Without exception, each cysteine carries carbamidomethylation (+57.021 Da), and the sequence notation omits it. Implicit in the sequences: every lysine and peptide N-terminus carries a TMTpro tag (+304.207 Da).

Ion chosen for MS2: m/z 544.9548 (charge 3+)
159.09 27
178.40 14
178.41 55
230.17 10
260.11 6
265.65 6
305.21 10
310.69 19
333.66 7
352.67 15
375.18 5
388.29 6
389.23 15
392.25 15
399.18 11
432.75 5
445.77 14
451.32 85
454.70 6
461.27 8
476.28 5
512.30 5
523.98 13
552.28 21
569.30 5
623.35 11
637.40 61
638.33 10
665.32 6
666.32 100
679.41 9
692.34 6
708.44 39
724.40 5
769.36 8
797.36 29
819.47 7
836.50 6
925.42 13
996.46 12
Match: SCNMQAWK (almost certain, 99%)
Modified residues: only the fixed ones
Explained intensity: 66%
Bond coverage: 7 of 7
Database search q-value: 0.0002
Protein: Malonyl-CoA-acyl carrier protein transacylase, mitochondrial (MCAT, Q8IVS2)
Residues: 360-367
Organism: Homo sapiens
Explained peaks:
mz,ion
159.09,immonium W
260.11,int. MQ
305.21,intact tag
310.69,y2-NH3^2
392.25,b1
451.32,y1
552.28,b2
637.40,y2
638.33,a3
666.32,b3
708.44,y3
769.36,a4
797.36,b4
819.47,y4-NH3
836.50,y4
925.42,b5
996.46,b6

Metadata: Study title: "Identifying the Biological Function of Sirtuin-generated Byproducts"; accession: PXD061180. In terms of species, the sample is from Homo sapiens. Sample details: strain: HCT116; material: cell lysate; extract: soluble fraction after 48-58 °C heat gradient; multiplexed treatments: water control, O-acetyl-ADP-ribose, ADP-ribose, nicotinamide, NAD, AMP (1 mM each). The protease here was trypsin. MS/MS on Orbitrap Fusion Lumos, fragmentation by HCD.